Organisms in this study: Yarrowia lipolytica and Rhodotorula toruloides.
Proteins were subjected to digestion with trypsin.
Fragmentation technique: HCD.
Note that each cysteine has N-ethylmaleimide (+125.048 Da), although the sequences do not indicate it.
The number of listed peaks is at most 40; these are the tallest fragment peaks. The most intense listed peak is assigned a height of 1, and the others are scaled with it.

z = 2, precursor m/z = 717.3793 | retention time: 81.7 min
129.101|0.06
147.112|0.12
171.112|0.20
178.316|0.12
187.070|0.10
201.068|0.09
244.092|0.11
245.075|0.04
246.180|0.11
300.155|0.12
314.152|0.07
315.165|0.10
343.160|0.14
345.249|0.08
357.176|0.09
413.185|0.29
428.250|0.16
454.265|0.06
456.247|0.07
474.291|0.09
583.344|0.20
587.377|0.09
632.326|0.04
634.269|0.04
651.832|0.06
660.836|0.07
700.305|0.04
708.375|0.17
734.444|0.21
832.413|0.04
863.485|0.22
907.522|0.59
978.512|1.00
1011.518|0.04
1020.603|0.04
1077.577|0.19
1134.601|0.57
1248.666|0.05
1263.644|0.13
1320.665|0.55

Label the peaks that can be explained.
  147.112 y1 +K
  246.180 y2 +V
  345.249 y3 +V
  474.291 y4 +E
  587.377 y5 +L
  734.444 y6 +F
  863.485 y7 +E
  978.512 y8 +D
  1077.577 y9 +V
  1134.601 y10 +G
  1263.644 y11 +E
  632.326 y11++
  1320.665 y12 +G
  660.836 y12++
  171.112 b2 +IG
  300.155 b3 +E
  357.176 b4 +G
  456.247 b5 +V
  129.101 y1-H2O
  651.832 y12-H2O++
  428.250 a5
  708.375 precursor-H2O++
  187.070 int. GE
  244.092 int. GEG
  245.075 int. DE
  343.160 int. GEGV

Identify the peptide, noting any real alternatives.
IGEGVDEFLEVVK
Estimated confidence: almost certain, 99%
Runners-up: none

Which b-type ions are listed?
b2, b3, b4 and b5.

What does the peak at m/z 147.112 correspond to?
At m/z 147.112 the ion is y1, which denotes the last residue (K), charge 1+.

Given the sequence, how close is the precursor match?
With a calculated m/z of 717.3798, the error comes to -0.6 ppm.